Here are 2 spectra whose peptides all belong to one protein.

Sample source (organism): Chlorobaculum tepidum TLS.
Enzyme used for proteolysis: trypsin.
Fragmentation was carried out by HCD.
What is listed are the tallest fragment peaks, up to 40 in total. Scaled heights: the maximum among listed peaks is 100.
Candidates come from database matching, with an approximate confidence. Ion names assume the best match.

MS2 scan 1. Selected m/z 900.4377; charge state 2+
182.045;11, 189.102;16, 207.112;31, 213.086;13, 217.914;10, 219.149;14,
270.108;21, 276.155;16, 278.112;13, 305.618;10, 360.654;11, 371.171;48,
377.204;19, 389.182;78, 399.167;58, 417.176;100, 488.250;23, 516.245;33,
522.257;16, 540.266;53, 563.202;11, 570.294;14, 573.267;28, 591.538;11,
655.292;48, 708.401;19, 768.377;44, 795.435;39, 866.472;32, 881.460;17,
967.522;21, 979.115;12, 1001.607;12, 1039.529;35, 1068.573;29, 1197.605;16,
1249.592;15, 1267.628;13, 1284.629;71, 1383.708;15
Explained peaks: y2 (276.16) | y3 (377.20) | y4 (540.27) | y5 (655.29) | y6 (768.38) | y7 (881.46) | y9 (1039.53) | y12 (1284.63) | y13 (1383.71) | b3 (270.11) | b4 (417.18) | b5 (516.25) | b6 (573.27) | y4-18 (522.26) | b4-18 (399.17) | a4 (389.18) | a5 (488.25)
Call: [Gln->pyro-Glu]-QASFVGSTSALLDYTEK (confidence 99%)
Likely interfering peptide: DM[Oxidation]QEDKPPLFDTAETTASSLSVFR (3+), giving y6 (708.40) | y7 (795.44) | y8 (866.47) | y9 (967.52) | y10 (1068.57) | y11 (1197.61)

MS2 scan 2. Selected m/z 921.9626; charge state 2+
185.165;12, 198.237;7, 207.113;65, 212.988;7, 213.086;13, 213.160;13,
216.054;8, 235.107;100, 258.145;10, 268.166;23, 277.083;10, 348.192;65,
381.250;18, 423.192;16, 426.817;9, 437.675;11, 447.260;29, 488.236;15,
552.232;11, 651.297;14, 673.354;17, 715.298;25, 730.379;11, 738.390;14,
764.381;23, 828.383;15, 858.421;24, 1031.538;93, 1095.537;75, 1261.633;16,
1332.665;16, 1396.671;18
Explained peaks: y3 (423.19) | y4 (552.23) | y5 (715.30) | y6 (828.38) | y9 (1095.54) | y12 (1396.67) | b2 (235.11) | b3 (348.19) | b4 (447.26) | y2-18 (258.15) | y4-64 (488.24) | y5-64 (651.30) | y6-64 (764.38) | y9-64 (1031.54) | y11-64 (1261.63) | y12-64 (1332.67) | b7-18 (730.38) | a2 (207.11) | int. IV-28 (185.17) | int. IV (213.16) | int. PGI (268.17) | int. EM[Oxidation] (277.08) | int. PGIL (381.25) | int. PGILYE (673.35)
Call: SFIVATEPGILYEM[Oxidation]EK (confidence 99%)

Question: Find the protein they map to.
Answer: Quinolinate synthase (nadA, Q8KEW2).

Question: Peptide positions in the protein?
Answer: QASFVGSTSALLDYTEK (221-237), SFIVATEPGILYEMEK (242-257).

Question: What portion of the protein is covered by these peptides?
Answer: 10% of the protein: 33 of 322 residues.